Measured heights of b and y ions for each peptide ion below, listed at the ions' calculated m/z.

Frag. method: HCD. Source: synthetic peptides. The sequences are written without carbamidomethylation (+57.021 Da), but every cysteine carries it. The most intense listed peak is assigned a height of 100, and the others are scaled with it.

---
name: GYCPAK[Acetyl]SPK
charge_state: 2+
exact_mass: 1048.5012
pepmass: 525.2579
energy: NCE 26
mz_array: [829.424,719.318,669.393,572.340,501.303,415.215,381.123,335.200,331.198,244.166,221.092]
intensity_array: [22,2,100,4,3,58,25,4,6,3,9]
assignment: ["y(7)+","b(6)+","y(6)+","y(5)+","y(4)+","y(7)++","b(3)+","y(6)++","y(3)+","y(2)+","b(2)+"]

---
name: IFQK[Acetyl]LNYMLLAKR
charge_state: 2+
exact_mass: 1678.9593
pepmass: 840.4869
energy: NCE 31
mz_array: [1419.814,1291.755,1121.650,1008.566,894.523,783.945,731.460,710.411,646.381,600.419,559.324,487.335,389.218,374.251,303.214,261.160,175.119]
intensity_array: [30,65,100,90,39,29,27,17,6,20,25,19,19,25,6,15,23]
assignment: ["y(11)+","y(10)+","y(9)+","y(8)+","y(7)+","y(12)++","y(6)+","y(11)++","y(10)++","y(5)+","b(4)+","y(4)+","b(3)+","y(3)+","y(2)+","b(2)+","y(1)+"]

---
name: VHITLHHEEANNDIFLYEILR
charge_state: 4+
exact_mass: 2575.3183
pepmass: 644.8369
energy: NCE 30
mz_array: [1096.553,953.545,885.932,812.397,806.477,755.855,701.409,698.342,693.393,641.320,584.299,548.780,530.330,504.239,477.276,465.897,451.266,401.287,350.219,347.200,288.203,237.135,175.119]
intensity_array: [2,42,11,21,26,100,2,9,50,11,6,4,17,7,1,2,1,8,7,3,2,15,5]
assignment: ["b(9)+","y(7)+","b(15)++","b(14)++","y(6)+","b(13)++","b(6)+","b(12)++","y(5)+","b(11)++","b(10)++","b(9)++","y(4)+","b(13)+++","y(7)++","b(12)+++","b(4)+","y(3)+","b(3)+","y(5)++","y(2)+","b(2)+","y(1)+"]

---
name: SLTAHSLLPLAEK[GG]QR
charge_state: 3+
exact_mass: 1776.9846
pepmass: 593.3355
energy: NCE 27
mz_array: [1233.684,1104.641,1068.616,1033.604,955.532,920.520,858.479,823.467,789.442,745.395,738.918,738.414,710.383,703.399,674.358,617.346,597.299,552.824,545.315,534.812,517.306,510.267,478.270,460.764,429.743,412.237,373.201,355.695,337.683,303.178,302.171,273.161,201.123,175.119]
intensity_array: [1,3,2,9,43,2,27,93,12,96,3,1,38,6,50,1,7,5,26,4,5,9,100,41,2,7,14,4,3,14,2,2,7,5]
assignment: ["b(12)+","b(11)+","y(8)+","b(10)+","y(7)+","b(9)+","y(6)+","b(8)+","y(13)++","y(5)+","y(12)++","b(13)++","b(7)+","y(11)++","y(4)+","b(12)++","b(6)+","b(11)++","y(3)+","y(8)++","b(10)++","b(5)+","y(7)++","b(9)++","y(6)++","b(8)++","y(5)++","b(7)++","y(4)++","y(2)+","b(3)+","y(3)++","b(2)+","y(1)+"]